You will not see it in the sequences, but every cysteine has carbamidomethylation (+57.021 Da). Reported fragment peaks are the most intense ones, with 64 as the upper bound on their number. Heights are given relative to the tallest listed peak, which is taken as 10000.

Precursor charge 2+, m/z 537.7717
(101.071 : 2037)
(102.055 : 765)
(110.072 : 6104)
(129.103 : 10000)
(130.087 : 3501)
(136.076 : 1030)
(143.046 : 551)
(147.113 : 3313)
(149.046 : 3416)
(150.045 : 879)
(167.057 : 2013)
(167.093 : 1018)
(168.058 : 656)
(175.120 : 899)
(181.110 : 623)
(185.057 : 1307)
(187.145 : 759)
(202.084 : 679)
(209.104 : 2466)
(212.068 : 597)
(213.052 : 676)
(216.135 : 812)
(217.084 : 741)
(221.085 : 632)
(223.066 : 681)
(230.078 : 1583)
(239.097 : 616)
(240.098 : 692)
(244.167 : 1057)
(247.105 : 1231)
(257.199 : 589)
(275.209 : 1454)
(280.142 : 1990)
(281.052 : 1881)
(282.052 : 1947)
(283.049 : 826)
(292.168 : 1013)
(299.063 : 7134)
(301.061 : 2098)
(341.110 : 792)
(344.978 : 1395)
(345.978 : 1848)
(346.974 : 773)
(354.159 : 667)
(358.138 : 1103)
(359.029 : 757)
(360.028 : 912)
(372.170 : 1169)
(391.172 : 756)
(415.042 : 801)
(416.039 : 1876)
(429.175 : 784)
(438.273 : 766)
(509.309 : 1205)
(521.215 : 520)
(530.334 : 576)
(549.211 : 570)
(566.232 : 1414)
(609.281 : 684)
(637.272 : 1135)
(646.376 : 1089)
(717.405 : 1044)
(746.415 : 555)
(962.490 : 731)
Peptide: DNQAHAYKK (almost certain, 99%)
Mods: none
Calculated monoisotopic mass: 1073.5254 Da
Backbone bonds with an ion: 7 of 8
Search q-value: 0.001
Neutral mass: 1073.529 Da
Residues whose order the peaks leave open: D1-N2
Explained peaks:
- y1, 147.113
- y2, 275.209
- y3, 438.273
- y4, 509.309
- y5, 646.376
- y6, 717.405
- b2, 230.078
- b3, 358.138
- b4, 429.175
- b5, 566.232
- b6, 637.272
- y1-H2O, 129.103
- y1-NH3, 130.087
- y2-H2O, 257.199
- b2-H2O, 212.068
- b2-NH3, 213.052
- b3-NH3, 341.110
- b5-NH3, 549.211
- a2, 202.084
- internal AHA, 280.142
- internal HAY, 372.170
- imm Q, 101.071
- imm H, 110.072
- imm Y, 136.076

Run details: The protease used was trypsin. Precursors were fragmented using HCD; instrument: LTQ Orbitrap Elite.